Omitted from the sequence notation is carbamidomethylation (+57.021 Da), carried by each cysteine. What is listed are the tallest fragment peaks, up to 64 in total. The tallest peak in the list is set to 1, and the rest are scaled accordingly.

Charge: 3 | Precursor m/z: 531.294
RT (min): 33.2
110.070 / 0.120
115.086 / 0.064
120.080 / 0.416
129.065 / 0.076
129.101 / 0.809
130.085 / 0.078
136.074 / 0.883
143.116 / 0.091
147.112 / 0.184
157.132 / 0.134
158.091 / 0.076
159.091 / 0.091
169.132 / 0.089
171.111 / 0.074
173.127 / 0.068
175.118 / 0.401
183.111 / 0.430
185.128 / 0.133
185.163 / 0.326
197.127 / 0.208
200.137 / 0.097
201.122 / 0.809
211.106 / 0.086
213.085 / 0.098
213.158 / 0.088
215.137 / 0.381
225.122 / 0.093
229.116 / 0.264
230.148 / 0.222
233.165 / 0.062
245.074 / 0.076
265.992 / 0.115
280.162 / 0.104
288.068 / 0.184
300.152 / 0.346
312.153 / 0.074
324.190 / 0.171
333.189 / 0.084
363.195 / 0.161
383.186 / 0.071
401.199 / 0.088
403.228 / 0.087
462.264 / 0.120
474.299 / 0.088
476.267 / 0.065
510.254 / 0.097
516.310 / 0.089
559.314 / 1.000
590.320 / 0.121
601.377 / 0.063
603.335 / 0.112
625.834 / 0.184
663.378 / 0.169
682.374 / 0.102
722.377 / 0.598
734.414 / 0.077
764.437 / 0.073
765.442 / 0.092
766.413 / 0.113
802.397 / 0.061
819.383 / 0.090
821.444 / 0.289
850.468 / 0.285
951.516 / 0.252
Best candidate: EVLADLTKYPVSTR - secure, 99%
Mods: none; Calculated monoisotopic mass: 1590.8617 Da; Share of listed intensity explained: 62%; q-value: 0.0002; Observed mass: 1590.860 Da
Peaks accounted for: imm(Y) at 136.074, internal LA-CO at 157.132, y1-NH3 at 158.091, internal PV-CO at 169.132, y1 at 175.118, internal LA at 185.128, internal VL-CO at 185.163, internal PV at 197.127, a2 at 201.122, b2-H2O at 211.106, internal VL at 213.158, internal LT at 215.137, b2 at 229.116, internal TK at 230.148, y5(2+) at 280.162, internal LAD at 300.152, b3-H2O at 324.190, y3 at 363.195, internal ADLT at 401.199, y4 at 462.264, y8(2+) at 476.267, b5-H2O at 510.254, y5 at 559.314, y10(2+) at 590.320, y11(2+) at 625.834, y12(2+) at 682.374, y6 at 722.377, y7 at 850.468, y8 at 951.516

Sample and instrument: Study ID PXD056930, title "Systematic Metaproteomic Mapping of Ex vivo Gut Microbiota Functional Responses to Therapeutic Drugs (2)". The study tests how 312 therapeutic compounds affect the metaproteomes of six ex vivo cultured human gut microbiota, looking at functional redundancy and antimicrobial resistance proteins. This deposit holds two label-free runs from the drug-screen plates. Experimental condition: organism: human gut metagenome; material: feces (ex vivo cultured gut microbiota). Peptides were produced with trypsin as the protease. Data were collected with HCD fragmentation on Orbitrap Exploris 480.